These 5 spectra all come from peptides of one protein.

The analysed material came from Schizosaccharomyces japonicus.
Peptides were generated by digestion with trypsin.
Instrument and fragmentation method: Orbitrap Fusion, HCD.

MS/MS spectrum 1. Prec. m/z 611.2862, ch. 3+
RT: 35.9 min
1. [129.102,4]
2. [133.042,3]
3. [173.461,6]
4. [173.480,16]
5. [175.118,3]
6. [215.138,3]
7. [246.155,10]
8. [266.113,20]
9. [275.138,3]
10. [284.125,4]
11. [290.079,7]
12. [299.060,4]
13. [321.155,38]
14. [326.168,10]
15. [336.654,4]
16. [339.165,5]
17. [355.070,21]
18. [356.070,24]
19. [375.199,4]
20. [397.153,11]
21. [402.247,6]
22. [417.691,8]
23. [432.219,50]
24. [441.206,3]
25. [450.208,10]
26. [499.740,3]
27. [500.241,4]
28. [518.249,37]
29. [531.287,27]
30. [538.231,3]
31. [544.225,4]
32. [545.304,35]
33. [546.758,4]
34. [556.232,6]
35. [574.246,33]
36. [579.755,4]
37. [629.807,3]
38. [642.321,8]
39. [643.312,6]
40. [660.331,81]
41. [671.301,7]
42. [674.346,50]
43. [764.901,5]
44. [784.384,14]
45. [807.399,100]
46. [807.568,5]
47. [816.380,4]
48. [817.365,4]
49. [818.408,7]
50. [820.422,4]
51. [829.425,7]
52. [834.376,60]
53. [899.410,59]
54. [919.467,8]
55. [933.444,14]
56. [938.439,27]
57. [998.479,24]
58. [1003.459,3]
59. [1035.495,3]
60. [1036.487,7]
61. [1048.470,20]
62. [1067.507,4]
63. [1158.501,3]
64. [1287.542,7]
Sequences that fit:
  AKGDSDPLDVC[Carbamidomethyl]EIGEAR | 99%
Matched peaks:
175.118 y1+
246.155 y2+
375.199 y3+
432.219 y4+
545.304 y5+
674.346 y6+
834.376 y7+
417.691 y7++
933.444 y8+
1048.470 y9+
629.807 y11++
574.246 b6+
671.301 b7+
784.384 b8+
899.410 b9+
450.208 b9++
998.479 b10+
499.740 b10++
1158.501 b11+
579.755 b11++
1287.542 b12+
441.206 b5-H2O+
556.232 b6-H2O+
290.079 internal C[Carbamidomethyl]E
326.168 internal DPL
133.042 immonium C(cam)

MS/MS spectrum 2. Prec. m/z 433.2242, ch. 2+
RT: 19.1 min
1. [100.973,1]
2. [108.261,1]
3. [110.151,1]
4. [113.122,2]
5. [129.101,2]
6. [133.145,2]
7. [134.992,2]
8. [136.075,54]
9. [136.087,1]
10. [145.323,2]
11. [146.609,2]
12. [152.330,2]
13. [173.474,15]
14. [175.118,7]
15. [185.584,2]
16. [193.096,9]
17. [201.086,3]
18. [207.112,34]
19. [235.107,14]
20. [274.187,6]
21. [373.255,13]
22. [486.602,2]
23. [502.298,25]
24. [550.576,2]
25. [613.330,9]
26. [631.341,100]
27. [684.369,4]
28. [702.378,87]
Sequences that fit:
  YAEEVVR | 99%
Matched peaks:
175.118 y1+
274.187 y2+
373.255 y3+
502.298 y4+
631.341 y5+
702.378 y6+
235.107 b2+
613.330 y5-H2O+
684.369 y6-H2O+
207.112 a2+
201.086 internal AE
136.075 immonium Y

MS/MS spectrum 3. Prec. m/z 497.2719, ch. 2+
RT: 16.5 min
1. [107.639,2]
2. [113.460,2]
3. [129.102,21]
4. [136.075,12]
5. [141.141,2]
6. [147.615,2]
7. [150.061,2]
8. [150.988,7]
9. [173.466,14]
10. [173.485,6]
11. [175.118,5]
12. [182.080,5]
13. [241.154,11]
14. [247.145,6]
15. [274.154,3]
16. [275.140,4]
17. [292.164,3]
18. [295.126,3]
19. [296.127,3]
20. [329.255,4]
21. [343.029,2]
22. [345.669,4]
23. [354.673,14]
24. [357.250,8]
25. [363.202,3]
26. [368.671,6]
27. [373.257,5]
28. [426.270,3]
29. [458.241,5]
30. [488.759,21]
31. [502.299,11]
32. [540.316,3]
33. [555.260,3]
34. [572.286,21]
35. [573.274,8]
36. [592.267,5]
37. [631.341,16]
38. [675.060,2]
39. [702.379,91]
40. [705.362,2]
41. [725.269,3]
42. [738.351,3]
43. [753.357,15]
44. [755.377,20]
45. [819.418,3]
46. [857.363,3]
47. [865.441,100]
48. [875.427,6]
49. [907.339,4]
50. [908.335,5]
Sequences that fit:
  KYAEEVVR | 99%
Matched peaks:
175.118 y1+
373.257 y3+
502.299 y4+
631.341 y5+
702.379 y6+
865.441 y7+
292.164 b2+
363.202 b3+
819.418 b7+
274.154 b2-H2O+
275.140 b2-NH3+
488.759 precursor-NH3++
136.075 immonium Y

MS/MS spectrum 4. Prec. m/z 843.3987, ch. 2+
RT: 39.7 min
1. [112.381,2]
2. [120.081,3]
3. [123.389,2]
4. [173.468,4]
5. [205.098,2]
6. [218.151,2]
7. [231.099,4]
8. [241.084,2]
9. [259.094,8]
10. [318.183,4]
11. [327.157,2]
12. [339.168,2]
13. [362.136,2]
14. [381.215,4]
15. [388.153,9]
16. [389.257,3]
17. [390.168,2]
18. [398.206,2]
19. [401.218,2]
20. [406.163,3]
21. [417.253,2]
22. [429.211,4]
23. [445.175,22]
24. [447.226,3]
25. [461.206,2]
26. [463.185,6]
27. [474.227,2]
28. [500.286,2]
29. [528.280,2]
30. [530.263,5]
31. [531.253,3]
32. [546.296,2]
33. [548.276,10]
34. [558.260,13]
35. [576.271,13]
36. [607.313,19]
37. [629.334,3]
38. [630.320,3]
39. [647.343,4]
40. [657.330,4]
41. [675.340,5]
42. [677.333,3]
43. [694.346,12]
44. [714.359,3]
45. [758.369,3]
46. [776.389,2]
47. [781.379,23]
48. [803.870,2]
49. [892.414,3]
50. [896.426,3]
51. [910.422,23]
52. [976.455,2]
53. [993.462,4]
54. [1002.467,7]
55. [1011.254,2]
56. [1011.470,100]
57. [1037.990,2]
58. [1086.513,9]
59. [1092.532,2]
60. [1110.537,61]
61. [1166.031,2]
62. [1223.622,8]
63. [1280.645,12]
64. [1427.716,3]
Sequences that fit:
  EEFGLVTESSPEYAK | 99%
Matched peaks:
218.151 y2+
381.215 y3+
607.313 y5+
694.346 y6+
781.379 y7+
910.422 y8+
1011.470 y9+
1110.537 y10+
1223.622 y11+
1280.645 y12+
1427.716 y13+
714.359 y13++
259.094 b2+
406.163 b3+
463.185 b4+
576.271 b5+
675.340 b6+
776.389 b7+
892.414 y8-H2O+
993.462 y9-H2O+
1092.532 y10-H2O+
241.084 b2-H2O+
388.153 b3-H2O+
445.175 b4-H2O+
558.260 b5-H2O+
657.330 b6-H2O+
758.369 b7-H2O+
231.099 a2+
548.276 a5+
647.343 a6+
205.098 internal FG
318.183 internal FGL
390.168 internal PEY
417.253 internal FGLV
447.226 internal EFGL
461.206 internal PEYA
120.081 immonium F

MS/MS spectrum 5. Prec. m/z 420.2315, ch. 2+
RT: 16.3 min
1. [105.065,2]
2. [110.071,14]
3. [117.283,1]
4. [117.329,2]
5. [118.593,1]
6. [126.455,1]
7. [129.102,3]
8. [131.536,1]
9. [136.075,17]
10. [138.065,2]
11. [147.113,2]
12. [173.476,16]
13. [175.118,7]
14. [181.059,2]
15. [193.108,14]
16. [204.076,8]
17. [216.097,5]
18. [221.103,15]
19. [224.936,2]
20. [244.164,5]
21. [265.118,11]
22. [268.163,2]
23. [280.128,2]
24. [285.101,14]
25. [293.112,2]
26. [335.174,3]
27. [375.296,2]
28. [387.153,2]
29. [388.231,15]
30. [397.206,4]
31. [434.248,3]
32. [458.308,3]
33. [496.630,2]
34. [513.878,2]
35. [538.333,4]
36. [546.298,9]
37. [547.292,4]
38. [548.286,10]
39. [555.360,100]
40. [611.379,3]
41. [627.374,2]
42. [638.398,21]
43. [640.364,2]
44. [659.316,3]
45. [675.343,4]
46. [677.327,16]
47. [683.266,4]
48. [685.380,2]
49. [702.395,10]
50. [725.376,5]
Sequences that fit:
  HM[Oxidation]PGLIR | 98%
Matched peaks:
175.118 y1+
458.308 y4+
555.360 y5+
702.395 y6+
285.101 b2+
538.333 y5-NH3+
638.398 y6-CH4SO+
221.103 b2-CH4SO+
388.231 precursor-CH4SO++
268.163 internal PGL
110.071 immonium H

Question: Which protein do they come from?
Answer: Inorganic pyrophosphatase (ipp1, B6K0W1).

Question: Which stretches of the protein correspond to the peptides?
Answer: AKGDSDPLDVCEIGEAR (114-130), HMPGLIR (179-185), KYAEEVVR (215-222), YAEEVVR (216-222), EEFGLVTESSPEYAK (240-254).

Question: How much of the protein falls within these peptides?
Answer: 47 of 285 residues (16%).